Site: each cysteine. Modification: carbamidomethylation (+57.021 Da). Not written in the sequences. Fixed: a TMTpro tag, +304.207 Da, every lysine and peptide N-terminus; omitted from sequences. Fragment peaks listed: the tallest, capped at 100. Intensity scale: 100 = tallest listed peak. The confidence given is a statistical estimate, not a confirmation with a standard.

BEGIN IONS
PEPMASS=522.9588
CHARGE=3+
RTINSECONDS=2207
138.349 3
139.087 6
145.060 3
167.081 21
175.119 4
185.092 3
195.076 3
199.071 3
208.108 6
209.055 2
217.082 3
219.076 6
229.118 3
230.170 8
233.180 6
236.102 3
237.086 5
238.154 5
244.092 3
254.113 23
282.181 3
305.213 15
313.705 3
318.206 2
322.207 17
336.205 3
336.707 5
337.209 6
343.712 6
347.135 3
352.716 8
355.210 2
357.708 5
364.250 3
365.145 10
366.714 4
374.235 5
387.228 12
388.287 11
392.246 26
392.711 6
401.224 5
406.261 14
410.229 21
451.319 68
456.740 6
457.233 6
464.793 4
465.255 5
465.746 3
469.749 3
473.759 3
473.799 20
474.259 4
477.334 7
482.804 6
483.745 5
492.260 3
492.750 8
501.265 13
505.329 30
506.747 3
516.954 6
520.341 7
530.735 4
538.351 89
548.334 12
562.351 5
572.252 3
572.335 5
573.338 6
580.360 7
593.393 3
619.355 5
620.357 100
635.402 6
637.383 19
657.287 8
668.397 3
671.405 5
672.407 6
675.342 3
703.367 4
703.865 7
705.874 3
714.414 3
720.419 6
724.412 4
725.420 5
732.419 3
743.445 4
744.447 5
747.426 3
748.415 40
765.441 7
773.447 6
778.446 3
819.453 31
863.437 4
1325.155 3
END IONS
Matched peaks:
451.319,y1 +K
538.351,y2 +S
635.402,y3 +P
318.206,y3(2+)
352.716,y4(2+) +S[-18.0106]
819.453,y5 +D
410.229,y5(2+)
474.259,y6(2+) +Q
392.246,b1 +S
505.329,b2 +L
620.357,b3 +D
748.415,b4 +Q
863.437,b5 +D
520.341,y2-H2O
343.712,y4-H2O(2+)
401.224,y5-H2O(2+)
465.255,y6-H2O(2+)
465.746,y6-NH3(2+)
364.250,a1
477.334,a2
720.419,a4
516.954,precursor-H2O(3+)
139.087,internal S[-18.0106]P-CO
167.081,internal S[-18.0106]P
185.092,internal PS
229.118,internal LD
236.102,internal S[-18.0106]PS-H2O
244.092,internal DQ
254.113,internal S[-18.0106]PS
305.213,whole tag
Proposed sequence: SLDQDS[-18.0106]PSK
Match confidence: probable
Close rivals: n/a
Mods: dehydration on S6
Elemental formula: C55[13C]14H113N13[15N]4O23
Theoretical neutral mass: 1565.8546 Da
Share of listed intensity explained: 58%
Cleavages seen: 8 of 8
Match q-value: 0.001
Protein's organism: Homo sapiens
Residues whose order the peaks leave open: none

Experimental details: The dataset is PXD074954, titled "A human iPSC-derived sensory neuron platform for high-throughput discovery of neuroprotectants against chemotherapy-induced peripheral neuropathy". The material is from Homo sapiens. The study builds a human iPSC-derived sensory neuron model of paclitaxel-induced axon degeneration and screens kinase inhibitors for neuroprotection, identifying STE20 kinases (MAP4K4, MINK1, TNIK) as targets. This dataset holds the 24 high-pH reversed-phase fractions of one TMTpro 18plex phosphoproteome multiplex, in which the compared conditions are mixed within each run. Recorded for this sample: run type: fraction series; extract: Fe-NTA phosphopeptide enrichment; fraction: 4. Protein digestion was performed with trypsin. Run on Orbitrap Ascend, fragmented with HCD.